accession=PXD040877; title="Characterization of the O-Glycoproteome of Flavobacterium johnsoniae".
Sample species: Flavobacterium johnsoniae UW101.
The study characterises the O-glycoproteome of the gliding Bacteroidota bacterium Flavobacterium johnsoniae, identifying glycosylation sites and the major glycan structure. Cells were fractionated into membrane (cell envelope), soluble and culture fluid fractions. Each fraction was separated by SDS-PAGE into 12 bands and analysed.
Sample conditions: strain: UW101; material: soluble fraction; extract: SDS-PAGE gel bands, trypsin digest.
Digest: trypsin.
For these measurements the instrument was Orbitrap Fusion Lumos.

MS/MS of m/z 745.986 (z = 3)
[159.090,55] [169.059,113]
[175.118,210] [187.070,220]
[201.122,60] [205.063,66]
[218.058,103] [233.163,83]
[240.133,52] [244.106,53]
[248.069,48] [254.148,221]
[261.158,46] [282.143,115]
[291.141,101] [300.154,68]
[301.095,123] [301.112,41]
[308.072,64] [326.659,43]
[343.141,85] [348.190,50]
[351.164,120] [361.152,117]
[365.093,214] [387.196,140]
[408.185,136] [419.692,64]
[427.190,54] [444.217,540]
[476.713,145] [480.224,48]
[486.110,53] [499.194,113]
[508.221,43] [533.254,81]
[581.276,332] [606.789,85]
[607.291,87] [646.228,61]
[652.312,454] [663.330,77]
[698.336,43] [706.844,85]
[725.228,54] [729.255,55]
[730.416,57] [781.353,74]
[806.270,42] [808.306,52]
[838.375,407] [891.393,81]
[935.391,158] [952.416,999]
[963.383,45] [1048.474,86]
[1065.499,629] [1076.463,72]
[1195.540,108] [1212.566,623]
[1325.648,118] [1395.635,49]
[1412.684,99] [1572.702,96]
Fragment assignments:
b2-H2O 169.059
y1 175.118
b2 187.070
SL internal 201.122
GM(ox) internal 205.063
C(cam)G internal 218.058
LF-CO internal 233.163
C(cam)S internal 248.069
LF internal 261.158
b3-H2O 282.143
y5²⁺ 291.141
b3 300.154
NGE internal 301.112
M(ox)C(cam) internal 308.072
y6²⁺ 326.659
C(cam)SL-H2O internal 343.141
SLF internal 348.190
C(cam)SL internal 361.152
C(cam)GM(ox) internal 365.093
y3 387.196
y8²⁺ 419.692
y4-NH3 427.190
y4 444.217
y9²⁺ 476.713
b5-H2O 499.194
C(cam)SLF internal 508.221
y10²⁺ 533.254
y5 581.276
y11²⁺ 606.789
y11²⁺ M+1 607.291
b6-H2O 646.228
y6 652.312
y12²⁺ 663.330
y13-NH3²⁺ 698.336
y13²⁺ 706.844
y7 781.353
y8 838.375
y9-NH3 935.391
y9 952.416
y10-NH3 1048.474
y10 1065.499
y11-NH3 1195.540
y11 1212.566
y12 1325.648
y13 1412.684
y14 1572.702
First choice: EGIC(cam)GM(ox)C(cam)SLFINGEAHGPDR
Match confidence: firm, 99%
Next best: none found
Mods: carbamidomethylation on C4, oxidation on M6 and carbamidomethylation on C7; Chemical formula: C91H142N28O32S3; Calculated mass: 2234.9507 Da; Explained intensity: 85%; Cleavages seen: 15 of 19; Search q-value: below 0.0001; Protein: Succinate dehydrogenase/fumarate reductase iron-sulfur subunit (Fjoh_0675, A5FM51); Neutral mass: 2234.936 Da; Residues whose order the peaks leave open: E1-G2, C4-M6, P18-D19